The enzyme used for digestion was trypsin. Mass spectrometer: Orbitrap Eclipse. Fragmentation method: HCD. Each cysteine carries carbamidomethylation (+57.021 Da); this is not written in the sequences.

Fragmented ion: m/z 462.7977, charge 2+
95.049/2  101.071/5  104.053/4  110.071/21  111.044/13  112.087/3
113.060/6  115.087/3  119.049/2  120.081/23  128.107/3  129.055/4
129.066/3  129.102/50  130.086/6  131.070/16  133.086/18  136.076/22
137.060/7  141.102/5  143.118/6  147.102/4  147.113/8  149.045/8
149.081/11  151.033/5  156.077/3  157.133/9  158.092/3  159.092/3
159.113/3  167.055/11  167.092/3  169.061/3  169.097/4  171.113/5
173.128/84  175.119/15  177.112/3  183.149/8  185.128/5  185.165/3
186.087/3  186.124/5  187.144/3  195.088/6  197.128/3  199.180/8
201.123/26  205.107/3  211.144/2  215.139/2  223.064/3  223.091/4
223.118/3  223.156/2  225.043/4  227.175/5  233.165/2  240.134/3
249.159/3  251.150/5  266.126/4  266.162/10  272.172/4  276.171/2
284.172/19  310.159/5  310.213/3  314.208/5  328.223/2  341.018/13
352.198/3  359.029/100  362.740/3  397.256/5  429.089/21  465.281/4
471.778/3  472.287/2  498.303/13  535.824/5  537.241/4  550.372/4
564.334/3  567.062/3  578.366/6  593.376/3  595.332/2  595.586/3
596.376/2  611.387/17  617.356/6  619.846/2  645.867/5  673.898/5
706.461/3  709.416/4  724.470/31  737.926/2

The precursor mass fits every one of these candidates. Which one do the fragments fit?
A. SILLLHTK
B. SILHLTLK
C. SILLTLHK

Option C.

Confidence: very high, 99%
Ions assigned: imm. H at 110.07, y1-18 at 129.10, y1-17 at 130.09, y1 at 147.11, a2 at 173.13, b2 at 201.12, y2-18 at 266.16, y2 at 284.17, internal-LLT-18 at 310.21, b3 at 314.21, internal-LLT at 328.22, internal-TLH at 352.20, y6^2 at 362.74, y3 at 397.26, internal-LTLH at 465.28, y4 at 498.30, y5-18 at 593.38, y5 at 611.39, y6-18 at 706.46, y6 at 724.47